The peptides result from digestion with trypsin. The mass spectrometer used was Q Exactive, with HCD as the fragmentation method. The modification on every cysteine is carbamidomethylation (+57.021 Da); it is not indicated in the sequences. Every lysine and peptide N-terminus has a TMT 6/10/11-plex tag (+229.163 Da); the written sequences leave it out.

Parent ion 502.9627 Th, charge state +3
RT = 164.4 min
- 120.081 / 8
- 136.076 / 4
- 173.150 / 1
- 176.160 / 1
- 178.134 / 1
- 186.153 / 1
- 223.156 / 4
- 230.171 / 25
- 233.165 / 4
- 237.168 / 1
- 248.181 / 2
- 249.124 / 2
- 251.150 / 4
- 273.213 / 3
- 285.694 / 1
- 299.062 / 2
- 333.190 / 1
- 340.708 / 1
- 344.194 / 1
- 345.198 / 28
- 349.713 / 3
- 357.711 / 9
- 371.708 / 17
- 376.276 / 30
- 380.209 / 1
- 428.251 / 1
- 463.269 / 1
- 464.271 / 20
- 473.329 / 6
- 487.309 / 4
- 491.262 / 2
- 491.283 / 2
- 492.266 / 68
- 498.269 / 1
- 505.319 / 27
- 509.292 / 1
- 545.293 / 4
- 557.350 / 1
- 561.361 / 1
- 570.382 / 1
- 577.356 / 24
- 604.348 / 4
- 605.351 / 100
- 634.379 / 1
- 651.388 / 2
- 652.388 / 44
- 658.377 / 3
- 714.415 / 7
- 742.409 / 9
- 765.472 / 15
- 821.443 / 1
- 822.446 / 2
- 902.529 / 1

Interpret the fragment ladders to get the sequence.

The precursor appears at m/z 502.9627 with charge 3+; its neutral mass is 1505.866 Da.

y ladder as read from the C-terminus, with water plus a proton (19.018) as the base:
y1 376.276: +357.258 = K(+229.16)
y2 505.319: +129.043 = E
y3 652.388: +147.069 = F
y4 765.472: +113.084 = L/I
y5 902.529: +137.057 = H
Subtracting the last y ion from MH+: 604.34 = a gap of unknown composition

We read the b series from the N-terminus, starting from a proton (1.007):
b1 345.198: +344.191 = D with the terminal +229.16
b2 492.266: +147.068 = F
b3 605.351: +113.085 = L/I
b4 742.409: +137.058 = H

This spectrum was matched to DFLHLFEK, which has a computed mass of 1505.865 Da. The ladders do not distinguish L from I.

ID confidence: 99%
Marked peaks:
mz,ion
376.28,y1+
505.32,y2+
652.39,y3+
765.47,y4+
902.53,y5+
345.20,b1+
492.27,b2+
605.35,b3+
742.41,b4+
371.71,b4++
428.25,b5++
487.31,y2-H2O+
634.38,y3-H2O+
464.27,a2+
577.36,a3+
714.42,a4+
223.16,int LH-CO
251.15,int LH
120.08,immonium F
230.17,cleaved tag